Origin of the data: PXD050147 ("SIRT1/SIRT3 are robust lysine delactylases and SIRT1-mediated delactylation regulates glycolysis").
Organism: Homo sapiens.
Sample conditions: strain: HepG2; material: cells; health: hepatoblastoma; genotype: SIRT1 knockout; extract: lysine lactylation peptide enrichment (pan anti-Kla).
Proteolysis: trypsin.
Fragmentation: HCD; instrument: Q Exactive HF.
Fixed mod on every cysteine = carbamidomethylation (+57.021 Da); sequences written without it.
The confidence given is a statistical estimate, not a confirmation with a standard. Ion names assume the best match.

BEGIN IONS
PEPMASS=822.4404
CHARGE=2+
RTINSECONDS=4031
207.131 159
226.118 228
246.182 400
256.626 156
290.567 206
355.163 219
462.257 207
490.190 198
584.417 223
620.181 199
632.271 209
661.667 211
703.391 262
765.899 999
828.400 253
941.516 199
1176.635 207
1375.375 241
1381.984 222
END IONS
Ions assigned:
246.18  y(2)
462.26  y(4)
1176.64  y(9)
765.90  y(12)²⁺
828.40  b(6)
226.12  internal PQ
355.16  internal PQE
Candidates:
1. IPQEK[Lactyl]CILQTDVK, probability 85%
Modified residues: lactylation on K5; Monoisotopic mass: 1642.8600 Da; Intensity explained: 50%; Bond coverage: 5 of 12; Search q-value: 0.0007; Protein: Nuclear speckle splicing regulatory protein 1 (NSRP1, Q9H0G5); Residues: 227-239; Taxon: Homo sapiens; Neutral mass: 1642.866 Da; Residues the ladder does not order: P2-E4, K5-C6, I7-Q9, T10-D11, V12-K13